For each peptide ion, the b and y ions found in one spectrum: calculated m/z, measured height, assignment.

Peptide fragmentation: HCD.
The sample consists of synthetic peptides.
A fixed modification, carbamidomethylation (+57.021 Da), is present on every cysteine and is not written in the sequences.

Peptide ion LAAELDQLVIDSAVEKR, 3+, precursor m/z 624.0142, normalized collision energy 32
175.12 → 130 "y1"
185.13 → 709 "b2"
256.17 → 150 "b3"
301.68 → 10 "y5^2"
303.21 → 200 "y2"
345.20 → 40 "y6^2"
385.21 → 110 "b4"
402.71 → 30 "y7^2"
432.26 → 100 "y3"
459.26 → 70 "y8^2"
498.29 → 10 "b5"
508.79 → 80 "y9^2"
531.32 → 100 "y4"
565.33 → 90 "y10^2"
602.36 → 90 "y5"
613.32 → 30 "b6"
629.36 → 120 "y11^2"
686.88 → 270 "y12^2"
689.39 → 410 "y6"
741.38 → 160 "b7"
743.42 → 320 "y13^2"
804.42 → 639 "y7"
807.94 → 140 "y14^2"
843.46 → 400 "y15^2"
848.46 → 30 "b16^2"
854.46 → 80 "b8"
878.98 → 200 "y16^2"
917.51 → 999 "y8"
953.53 → 30 "b9"
1016.57 → 719 "y9"
1129.66 → 240 "y10"
1257.72 → 70 "y11"
1372.74 → 70 "y12"
1485.83 → 20 "y13"

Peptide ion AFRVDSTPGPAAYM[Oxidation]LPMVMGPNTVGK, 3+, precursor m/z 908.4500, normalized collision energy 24
147.11 → 20 "y1"
204.13 → 120 "y2"
303.20 → 30 "y3"
375.21 → 20 "b3"
404.25 → 10 "y4"
514.76 → 20 "b10^2"
550.28 → 110 "b11^2"
565.79 → 420 "y11^2"
585.80 → 230 "b12^2"
589.31 → 40 "b5"
615.35 → 80 "y6"
622.33 → 90 "y12^2"
667.33 → 200 "b13^2"
672.37 → 290 "y7"
676.34 → 20 "b6"
740.85 → 370 "b14^2"
777.39 → 370 "b7"
797.39 → 190 "b15^2"
803.41 → 280 "y8"
812.90 → 10 "y15^2"
845.92 → 40 "b16^2"
896.94 → 50 "y17^2"
902.48 → 150 "y9"
911.44 → 40 "b17^2"
931.46 → 80 "b9"
960.97 → 50 "b18^2"
973.98 → 130 "y19^2"
1026.49 → 30 "b19^2"
1033.52 → 60 "y10"
1099.55 → 90 "b11"
1130.57 → 999 "y11"
1170.59 → 150 "b12"
1243.65 → 150 "y12"
1333.65 → 60 "b13"
1390.69 → 70 "y13"
1480.69 → 60 "b14"
1553.75 → 40 "y14"
1593.77 → 140 "b15"

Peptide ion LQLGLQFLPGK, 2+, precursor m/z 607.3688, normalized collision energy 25
147.11 → 20 "y1"
204.13 → 50 "y2"
242.15 → 999 "b2"
301.19 → 859 "y3"
355.23 → 160 "b3"
412.26 → 50 "b4"
414.27 → 80 "y4"
486.80 → 70 "y9^2"
525.34 → 40 "b5"
550.83 → 80 "y10^2"
561.34 → 70 "y5"
653.40 → 20 "b6"
689.40 → 80 "y6"
800.47 → 50 "b7"
802.48 → 40 "y7"
859.50 → 270 "y8"
913.55 → 90 "b8"
972.59 → 549 "y9"

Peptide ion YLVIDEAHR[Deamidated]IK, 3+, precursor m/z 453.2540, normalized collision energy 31
147.11 → 370 "y1"
260.20 → 430 "y2"
277.15 → 999 "b2"
277.67 → 40 "y4^2"
313.19 → 60 "y5^2"
376.22 → 60 "b3"
377.71 → 70 "y6^2"
417.28 → 240 "y3"
435.23 → 340 "y7^2"
491.77 → 519 "y8^2"
541.30 → 260 "y9^2"
554.34 → 260 "y4"
597.85 → 60 "y10^2"
625.38 → 250 "y5"
754.42 → 180 "y6"
869.45 → 729 "y7"
982.53 → 200 "y8"

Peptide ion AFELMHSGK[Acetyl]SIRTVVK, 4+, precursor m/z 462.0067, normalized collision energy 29
147.11 → 519 "y1"
173.13 → 10 "y3^2"
219.11 → 380 "b2"
246.18 → 150 "y2"
348.16 → 50 "b3"
401.76 → 10 "y7^2"
418.58 → 360 "y11^3"
462.26 → 370 "y12^3"
486.81 → 10 "y8^2"
499.96 → 390 "y13^3"
515.32 → 160 "y9^2"
542.97 → 719 "y14^3"
558.84 → 669 "y10^2"
591.99 → 470 "y15^3"
602.40 → 20 "y5"
627.37 → 999 "y11^2"
692.89 → 599 "y12^2"
749.43 → 320 "y13^2"
800.42 → 20 "b14^2"
802.51 → 80 "y7"
813.95 → 70 "y14^2"
972.62 → 20 "y8"
1029.64 → 50 "y9"
1116.67 → 110 "y10"

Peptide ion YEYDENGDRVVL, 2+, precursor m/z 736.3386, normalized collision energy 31
132.10 → 50 "y1"
231.17 → 100 "y2"
293.11 → 999 "b2"
456.18 → 40 "b3"
486.34 → 170 "y4"
571.20 → 60 "b4"
571.72 → 100 "b9^2"
601.37 → 60 "y5"
621.26 → 30 "b10^2"
658.39 → 270 "y6"
700.25 → 10 "b5"
772.43 → 390 "y7"
901.47 → 400 "y8"
1016.50 → 559 "y9"
1142.44 → 100 "b9"
1179.56 → 869 "y10"
1241.51 → 80 "b10"
1308.61 → 120 "y11"
1340.58 → 10 "b11"

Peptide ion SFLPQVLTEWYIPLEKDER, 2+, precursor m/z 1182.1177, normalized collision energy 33
175.12 → 60 "y1"
235.11 → 240 "b2"
304.16 → 270 "y2"
348.19 → 60 "b3"
419.19 → 100 "y3"
547.28 → 120 "y4"
672.37 → 140 "b6"
886.46 → 999 "y7"
999.55 → 380 "y8"
1008.53 → 440 "y16^2"
1065.07 → 60 "y17^2"
1162.61 → 300 "y9"
1348.69 → 310 "y10"
1477.73 → 140 "y11"
1578.78 → 220 "y12"
1691.86 → 70 "y13"

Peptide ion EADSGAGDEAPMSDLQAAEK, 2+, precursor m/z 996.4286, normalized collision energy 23
147.11 → 40 "y1"
276.16 → 80 "y2"
347.19 → 110 "y3"
418.23 → 130 "y4"
460.17 → 40 "b5"
531.20 → 120 "b6"
546.29 → 60 "y5"
588.23 → 60 "b7"
659.37 → 50 "y6"
703.25 → 110 "b8"
766.85 → 20 "y15^2"
774.40 → 50 "y7"
795.36 → 60 "y16^2"
832.30 → 150 "b9"
838.88 → 100 "y17^2"
861.43 → 90 "y8"
896.39 → 90 "y18^2"
903.33 → 420 "b10"
1089.52 → 999 "y10"
1131.43 → 30 "b12"
1160.56 → 280 "y11"
1289.60 → 100 "y12"
1333.48 → 20 "b14"
1404.63 → 60 "y13"
1446.57 → 20 "b15"
1461.65 → 160 "y14"
1532.69 → 40 "y15"
1574.63 → 20 "b16"
1589.71 → 30 "y16"
1645.66 → 10 "b17"

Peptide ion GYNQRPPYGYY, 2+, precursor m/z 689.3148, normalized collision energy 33
182.08 → 729 "y1"
221.09 → 350 "b2"
335.14 → 130 "b3"
345.14 → 300 "y2"
358.68 → 80 "b6^2"
402.17 → 30 "y3"
407.20 → 60 "b7^2"
458.22 → 10 "y7^2"
463.19 → 70 "b4"
488.74 → 60 "b8^2"
517.25 → 180 "b9^2"
565.23 → 20 "y4"
598.78 → 110 "b10^2"
619.29 → 789 "b5"
662.28 → 120 "y5"
716.35 → 80 "b6"
759.33 → 999 "y6"
813.40 → 280 "b7"
915.44 → 559 "y7"
976.46 → 430 "b8"
1033.48 → 979 "b9"
1043.49 → 360 "y8"
1157.54 → 589 "y9"
1196.55 → 220 "b10"